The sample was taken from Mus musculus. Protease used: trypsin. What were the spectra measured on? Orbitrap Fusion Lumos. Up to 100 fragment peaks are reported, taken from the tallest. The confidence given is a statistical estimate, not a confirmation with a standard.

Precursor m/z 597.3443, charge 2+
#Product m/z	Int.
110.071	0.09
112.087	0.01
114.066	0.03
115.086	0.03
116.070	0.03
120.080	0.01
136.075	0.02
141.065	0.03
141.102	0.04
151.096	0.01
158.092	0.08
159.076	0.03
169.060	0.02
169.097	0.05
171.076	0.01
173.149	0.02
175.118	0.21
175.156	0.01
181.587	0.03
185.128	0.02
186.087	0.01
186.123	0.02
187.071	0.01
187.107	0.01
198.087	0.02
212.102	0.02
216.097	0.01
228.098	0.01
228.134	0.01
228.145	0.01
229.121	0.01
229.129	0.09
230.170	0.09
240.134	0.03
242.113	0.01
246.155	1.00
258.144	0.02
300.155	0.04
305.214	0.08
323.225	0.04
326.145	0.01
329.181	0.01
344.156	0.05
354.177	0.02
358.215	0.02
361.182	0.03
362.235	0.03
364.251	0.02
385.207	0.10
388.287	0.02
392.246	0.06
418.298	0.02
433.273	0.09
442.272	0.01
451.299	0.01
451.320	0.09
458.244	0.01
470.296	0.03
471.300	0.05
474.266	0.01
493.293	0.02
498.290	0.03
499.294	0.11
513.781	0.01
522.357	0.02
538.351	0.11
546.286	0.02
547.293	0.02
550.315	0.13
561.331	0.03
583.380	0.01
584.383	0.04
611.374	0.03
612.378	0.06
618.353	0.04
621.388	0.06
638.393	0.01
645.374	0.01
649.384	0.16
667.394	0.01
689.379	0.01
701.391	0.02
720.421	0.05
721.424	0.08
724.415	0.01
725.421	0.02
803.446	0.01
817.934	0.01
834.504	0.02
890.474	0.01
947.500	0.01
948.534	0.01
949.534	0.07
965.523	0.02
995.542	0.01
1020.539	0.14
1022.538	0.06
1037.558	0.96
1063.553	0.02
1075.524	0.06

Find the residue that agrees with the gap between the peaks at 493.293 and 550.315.
Peak-to-peak difference 57.022; matches glycine (G), residue mass 57.021.

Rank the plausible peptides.
1. [TMTpro]-STGVALDAR (prob. 99%)

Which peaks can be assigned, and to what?
112.087: immonium R-NH3 | 158.092: y1-NH3 | 175.118: y1 | 228.134: internal-GVA | 228.145: y2-H2O | 229.121: y4-NH3^2 | 229.129: y2-NH3 | 240.134: internal-TGV-H2O | 246.155: y2 | 258.144: internal-TGV | 300.155: internal-ALD | 305.214: cleaved tag | 329.181: internal-TGVA | 344.156: y3-NH3 | 361.182: y3 | 364.251: a1 | 392.246: b1 | 474.266: y4 | 493.293: b2 | 550.315: b3 | 621.388: a4 | 649.384: b4 | 701.391: y7 | 720.421: b5 | 948.534: b7

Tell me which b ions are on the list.
b1, b2, b3, b4, b5 and b7.

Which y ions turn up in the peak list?
y1, y2, y3, y4 and y7.